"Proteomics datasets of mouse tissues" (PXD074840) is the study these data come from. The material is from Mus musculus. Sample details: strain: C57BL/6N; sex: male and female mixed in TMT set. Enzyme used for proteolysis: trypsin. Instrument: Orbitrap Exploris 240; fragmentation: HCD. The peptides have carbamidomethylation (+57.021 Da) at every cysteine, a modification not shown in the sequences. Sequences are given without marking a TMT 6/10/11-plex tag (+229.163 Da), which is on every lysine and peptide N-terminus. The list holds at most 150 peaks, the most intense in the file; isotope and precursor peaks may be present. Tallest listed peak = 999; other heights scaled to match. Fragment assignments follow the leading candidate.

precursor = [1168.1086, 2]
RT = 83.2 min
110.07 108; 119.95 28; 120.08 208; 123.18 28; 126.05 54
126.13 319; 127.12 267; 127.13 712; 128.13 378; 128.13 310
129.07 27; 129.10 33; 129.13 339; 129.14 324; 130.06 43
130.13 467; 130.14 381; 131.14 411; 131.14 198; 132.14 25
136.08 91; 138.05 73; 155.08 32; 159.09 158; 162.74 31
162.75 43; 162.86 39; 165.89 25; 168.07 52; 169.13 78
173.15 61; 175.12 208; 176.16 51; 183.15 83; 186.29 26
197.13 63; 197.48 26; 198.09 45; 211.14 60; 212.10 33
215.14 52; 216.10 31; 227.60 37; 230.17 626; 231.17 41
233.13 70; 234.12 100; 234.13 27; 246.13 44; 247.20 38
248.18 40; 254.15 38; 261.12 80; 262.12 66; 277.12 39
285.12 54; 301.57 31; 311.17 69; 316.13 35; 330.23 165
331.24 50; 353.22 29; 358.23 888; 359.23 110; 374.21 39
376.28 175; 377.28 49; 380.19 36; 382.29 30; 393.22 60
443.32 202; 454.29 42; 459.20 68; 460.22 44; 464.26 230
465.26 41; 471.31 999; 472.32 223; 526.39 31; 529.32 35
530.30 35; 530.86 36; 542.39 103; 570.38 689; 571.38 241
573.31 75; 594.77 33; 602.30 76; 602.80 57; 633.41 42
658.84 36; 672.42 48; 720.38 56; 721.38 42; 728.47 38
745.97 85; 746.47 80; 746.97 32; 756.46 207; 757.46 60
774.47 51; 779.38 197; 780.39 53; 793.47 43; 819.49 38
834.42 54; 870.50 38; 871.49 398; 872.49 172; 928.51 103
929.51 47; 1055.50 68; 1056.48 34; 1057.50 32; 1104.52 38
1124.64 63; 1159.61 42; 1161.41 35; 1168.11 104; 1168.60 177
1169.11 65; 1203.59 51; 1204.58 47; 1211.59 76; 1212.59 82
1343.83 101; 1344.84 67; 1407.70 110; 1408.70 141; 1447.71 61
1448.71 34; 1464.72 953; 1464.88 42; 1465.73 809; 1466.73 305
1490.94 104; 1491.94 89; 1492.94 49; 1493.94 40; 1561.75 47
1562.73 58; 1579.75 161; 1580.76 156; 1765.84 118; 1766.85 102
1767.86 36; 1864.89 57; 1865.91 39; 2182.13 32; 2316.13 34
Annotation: 175.12 = y1 +R, 393.22 = y3 +FA, 464.26 = y4 +A, 779.38 = y6 +WE, 1055.50 = y8 +FE, 1211.59 = y10 +GV, 1407.70 = y12 +PV, 1464.72 = y13 +G, 1579.75 = y14 +N[Deamidated], 1765.84 = y15 +W, 1864.89 = y16 +V, 358.23 = b1 +Q, 471.31 = b2 +I, 570.38 = b3 +V, 756.46 = b4 +W, 871.49 = b5 +N[Deamidated], 928.51 = b6 +G, 1124.64 = b8 +PV, 1447.71 = y13-NH3, 1561.75 = y14-H2O, 1562.73 = y14-NH3, 454.29 = b2-NH3, 330.23 = a1, 443.32 = a2, 542.39 = a3, 728.47 = a4, 1168.11 = parent^2, 155.08 = int GP, 169.13 = int PV-CO, 197.13 = int PV, 254.15 = int GPV, 277.12 = int FE, 311.17 = int GPVG, 316.13 = int EW, 353.22 = int PVGV, 120.08 = immonium F, 159.09 = immonium W, 230.17 = tag ion, 126.13 = tag reporter, 127.12 = tag reporter, 127.13 = tag reporter, 128.13 = tag reporter, 128.13 = tag reporter, 129.13 = tag reporter, 129.14 = tag reporter, 130.13 = tag reporter, 130.14 = tag reporter, 131.14 = tag reporter, 131.14 = tag reporter, 132.14 = tag reporter isotope, 231.17 = tag ion isotope, 331.24 = a1 isotope, 359.23 = b1 isotope, 465.26 = y4 isotope, 472.32 = b2 isotope, 571.38 = b3 isotope, 757.46 = b4 isotope, 780.39 = y6 isotope, 872.49 = b5 isotope, 929.51 = b6 isotope, 1168.60 = parent^2 isotope, 1169.11 = parent^2 2nd isotope, 1212.59 = y10 isotope, 1408.70 = y12 isotope, 1448.71 = y13-NH3 isotope, 1465.73 = y13 isotope, 1466.73 = y13 2nd isotope, 1580.76 = y14 isotope, 1766.85 = y15 isotope, 1767.86 = y15 2nd isotope
Best hit: QIVWN[Deamidated]GPVGVFEWEAFAR
ID confidence: 99%
Next best: none in contention
Calculated monoisotopic mass: 2334.2000 Da
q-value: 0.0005
Protein match: Phosphoglycerate kinase 1 (Pgk1, P09411)
Location: 333-350